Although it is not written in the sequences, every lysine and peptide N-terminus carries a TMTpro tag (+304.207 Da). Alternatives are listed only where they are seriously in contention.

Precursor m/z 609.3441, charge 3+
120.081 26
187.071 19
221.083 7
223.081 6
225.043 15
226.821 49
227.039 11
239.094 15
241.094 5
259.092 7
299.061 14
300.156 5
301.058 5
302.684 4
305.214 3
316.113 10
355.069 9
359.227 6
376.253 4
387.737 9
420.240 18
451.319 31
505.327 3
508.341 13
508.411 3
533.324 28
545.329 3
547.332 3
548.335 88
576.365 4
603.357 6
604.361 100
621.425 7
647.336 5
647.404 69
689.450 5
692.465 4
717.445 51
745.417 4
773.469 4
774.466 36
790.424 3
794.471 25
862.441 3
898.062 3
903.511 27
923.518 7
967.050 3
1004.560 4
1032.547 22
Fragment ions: 451.319 y1 +K, 548.335 y2 +N[-17.0265], 647.404 y3 +V, 794.471 y4 +F, 923.518 y5 +E, 420.240 b1 +D, 533.324 b2 +I, 604.361 b3 +A, 717.445 b4 +L, 774.466 b5 +G, 903.511 b6 +E, 1032.547 b7 +E, 505.327 a2, 576.365 a3, 689.450 a4, 1004.560 a7, 187.071 int GE, 259.092 int EE, 300.156 int LGE, 316.113 int GEE, 120.081 imm. F, 305.214 cleaved tag
Suggested sequence: DIALGEEFVN[-17.0265]K [fair, 75%]

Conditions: The enzyme used for digestion was trypsin. The experiment used Orbitrap Fusion Lumos as its mass spectrometer.